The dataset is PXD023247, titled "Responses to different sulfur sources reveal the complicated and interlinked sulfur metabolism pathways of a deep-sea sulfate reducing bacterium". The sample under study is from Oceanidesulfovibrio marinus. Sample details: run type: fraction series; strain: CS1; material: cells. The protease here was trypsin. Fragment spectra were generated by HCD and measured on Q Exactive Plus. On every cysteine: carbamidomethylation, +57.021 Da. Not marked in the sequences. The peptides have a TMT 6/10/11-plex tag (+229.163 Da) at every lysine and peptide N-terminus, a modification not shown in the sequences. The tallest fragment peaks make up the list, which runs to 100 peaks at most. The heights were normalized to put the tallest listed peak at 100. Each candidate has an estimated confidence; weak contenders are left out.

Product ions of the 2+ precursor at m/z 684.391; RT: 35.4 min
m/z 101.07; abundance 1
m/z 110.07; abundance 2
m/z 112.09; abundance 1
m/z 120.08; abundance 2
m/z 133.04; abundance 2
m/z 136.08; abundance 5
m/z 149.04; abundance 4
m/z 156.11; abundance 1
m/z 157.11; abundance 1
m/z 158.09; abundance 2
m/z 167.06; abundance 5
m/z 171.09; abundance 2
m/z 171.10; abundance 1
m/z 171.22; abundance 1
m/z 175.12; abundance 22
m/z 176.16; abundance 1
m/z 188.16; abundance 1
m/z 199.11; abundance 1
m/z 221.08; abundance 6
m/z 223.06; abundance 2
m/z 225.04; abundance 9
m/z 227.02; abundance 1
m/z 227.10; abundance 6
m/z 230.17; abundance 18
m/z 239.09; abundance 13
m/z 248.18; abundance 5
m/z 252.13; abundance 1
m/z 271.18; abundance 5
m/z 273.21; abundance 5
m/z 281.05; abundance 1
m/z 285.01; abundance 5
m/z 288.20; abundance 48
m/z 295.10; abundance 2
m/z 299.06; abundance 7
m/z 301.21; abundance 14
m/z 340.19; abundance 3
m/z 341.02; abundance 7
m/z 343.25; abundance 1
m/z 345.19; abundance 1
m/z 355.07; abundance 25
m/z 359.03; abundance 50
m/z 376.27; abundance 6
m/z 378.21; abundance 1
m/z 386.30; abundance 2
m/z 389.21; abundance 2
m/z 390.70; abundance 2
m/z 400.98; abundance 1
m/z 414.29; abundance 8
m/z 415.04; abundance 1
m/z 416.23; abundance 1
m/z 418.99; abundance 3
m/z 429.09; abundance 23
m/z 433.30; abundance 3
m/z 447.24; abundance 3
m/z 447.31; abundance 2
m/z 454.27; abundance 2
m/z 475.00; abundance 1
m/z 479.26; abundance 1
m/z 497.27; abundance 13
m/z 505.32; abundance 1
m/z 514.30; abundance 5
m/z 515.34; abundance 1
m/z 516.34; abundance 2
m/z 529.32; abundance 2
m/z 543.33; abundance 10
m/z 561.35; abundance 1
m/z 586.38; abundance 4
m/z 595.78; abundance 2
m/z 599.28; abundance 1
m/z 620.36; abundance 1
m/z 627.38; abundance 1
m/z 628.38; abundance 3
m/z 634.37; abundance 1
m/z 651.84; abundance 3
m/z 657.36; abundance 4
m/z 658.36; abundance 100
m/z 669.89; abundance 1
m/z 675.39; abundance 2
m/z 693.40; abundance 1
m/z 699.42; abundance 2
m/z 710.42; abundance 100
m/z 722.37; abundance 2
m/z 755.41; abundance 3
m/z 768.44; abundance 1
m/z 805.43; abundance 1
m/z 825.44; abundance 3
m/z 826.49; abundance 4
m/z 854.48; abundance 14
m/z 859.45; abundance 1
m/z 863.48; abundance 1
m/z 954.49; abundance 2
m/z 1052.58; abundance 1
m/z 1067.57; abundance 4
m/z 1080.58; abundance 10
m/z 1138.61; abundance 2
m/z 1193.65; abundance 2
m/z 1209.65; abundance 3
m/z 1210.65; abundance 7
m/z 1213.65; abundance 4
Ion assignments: 175.12 = y1, 288.20 = y2, 514.30 = y4, 710.42 = y6, 825.44 = y7, 954.49 = y8, 1067.57 = y9, 301.21 = b1, 414.29 = b2, 543.33 = b3, 658.36 = b4, 755.41 = b5, 854.48 = b6, 1080.58 = b8, 1193.65 = b9, 157.11 = y1-H2O, 158.09 = y1-NH3, 271.18 = y2-NH3, 497.27 = y4-NH3, 693.40 = y6-NH3, 273.21 = a1, 386.30 = a2, 515.34 = a3, 826.49 = a6, 1052.58 = a8, 675.39 = precursor-H2O++, 199.11 = internal-PE-CO, 227.10 = internal-PE, 340.19 = internal-PEI, 112.09 = immonium R-NH3, 230.17 = cleaved tag
Peptide: ALEDPVPEIR
Chance of being right: 0.99
Modified residues: only the fixed ones | Protein match: HEAT repeat domain-containing protein (DQK91_12870, A0A6P1ZFV3) | Organism: Oceanidesulfovibrio marinus | Order not fixed by the main ion series: P7-E8